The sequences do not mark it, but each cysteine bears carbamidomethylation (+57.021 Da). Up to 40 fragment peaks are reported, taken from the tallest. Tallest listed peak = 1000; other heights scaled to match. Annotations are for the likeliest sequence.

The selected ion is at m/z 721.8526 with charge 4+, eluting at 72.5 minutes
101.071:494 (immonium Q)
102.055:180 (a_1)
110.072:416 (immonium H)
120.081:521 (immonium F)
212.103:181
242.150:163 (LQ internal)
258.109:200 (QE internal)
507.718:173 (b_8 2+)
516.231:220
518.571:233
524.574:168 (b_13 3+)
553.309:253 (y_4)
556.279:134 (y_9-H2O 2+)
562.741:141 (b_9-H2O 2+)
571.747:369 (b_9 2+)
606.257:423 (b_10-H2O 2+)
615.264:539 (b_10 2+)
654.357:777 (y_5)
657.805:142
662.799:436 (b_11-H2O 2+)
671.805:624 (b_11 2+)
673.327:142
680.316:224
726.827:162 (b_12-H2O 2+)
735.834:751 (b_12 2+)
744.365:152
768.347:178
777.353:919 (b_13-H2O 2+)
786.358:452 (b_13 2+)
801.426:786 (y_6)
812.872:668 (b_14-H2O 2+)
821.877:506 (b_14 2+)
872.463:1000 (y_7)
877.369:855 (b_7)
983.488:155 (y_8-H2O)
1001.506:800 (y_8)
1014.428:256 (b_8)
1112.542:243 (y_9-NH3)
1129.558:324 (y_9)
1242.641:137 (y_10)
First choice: ERESPYDHQSLQTALQEAFTSRYK
Posterior probability: 99%
Formula: C125H190N36O43
Theoretical neutral mass: 2883.3787 Da
Backbone bonds with an ion: 14 of 23
Precursor neutral mass: 2883.381 Da

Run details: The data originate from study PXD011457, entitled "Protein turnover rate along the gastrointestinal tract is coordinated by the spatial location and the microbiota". Taxon: Mus musculus. Protein digestion was performed with trypsin. Precursors were fragmented using HCD.